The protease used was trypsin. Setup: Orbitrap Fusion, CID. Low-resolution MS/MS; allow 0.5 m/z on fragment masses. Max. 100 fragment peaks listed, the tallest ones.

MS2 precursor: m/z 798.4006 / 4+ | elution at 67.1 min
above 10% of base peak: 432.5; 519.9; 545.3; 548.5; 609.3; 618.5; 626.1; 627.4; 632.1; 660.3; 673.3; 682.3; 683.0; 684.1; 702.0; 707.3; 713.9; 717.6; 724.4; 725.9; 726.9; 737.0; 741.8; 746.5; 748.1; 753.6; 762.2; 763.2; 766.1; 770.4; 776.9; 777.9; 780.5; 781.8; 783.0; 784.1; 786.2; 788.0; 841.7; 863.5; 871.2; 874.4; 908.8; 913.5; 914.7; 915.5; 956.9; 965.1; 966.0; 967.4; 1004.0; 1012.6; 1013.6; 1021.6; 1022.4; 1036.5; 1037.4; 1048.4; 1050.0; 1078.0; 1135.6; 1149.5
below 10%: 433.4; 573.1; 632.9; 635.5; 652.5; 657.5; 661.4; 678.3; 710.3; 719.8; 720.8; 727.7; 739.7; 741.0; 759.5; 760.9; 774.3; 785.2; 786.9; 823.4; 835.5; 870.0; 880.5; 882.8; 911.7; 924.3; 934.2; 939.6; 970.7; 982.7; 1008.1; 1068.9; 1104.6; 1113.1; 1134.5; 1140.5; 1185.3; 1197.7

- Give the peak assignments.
  y5 at 545.3; b5 at 609.3; y6 at 660.3; y6 13C at 661.4; b14++ at 725.9; y7 at 823.4; y16++ at 871.2; y8 at 880.5; y17++ at 914.7; b27+++ at 939.6; y18++ at 965.1; y9 at 967.4; b18++ at 970.7; y19++ or y29+++ at 1021.6; b10 at 1036.5; b10 13C at 1037.4; b20++ at 1048.4; y20++ at 1078.0; y21++ at 1134.5; b11 at 1149.5

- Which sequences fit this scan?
  KMEGYGAGEILLTSMDQDGVKSGYDLGVTR (99%)

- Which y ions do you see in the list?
  y5, y6, y7, y8, y9, y16, y17, y18, y20 and y21.

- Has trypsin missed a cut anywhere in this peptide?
  The missed-cleavage count is 2, with no cut after K1 and K21.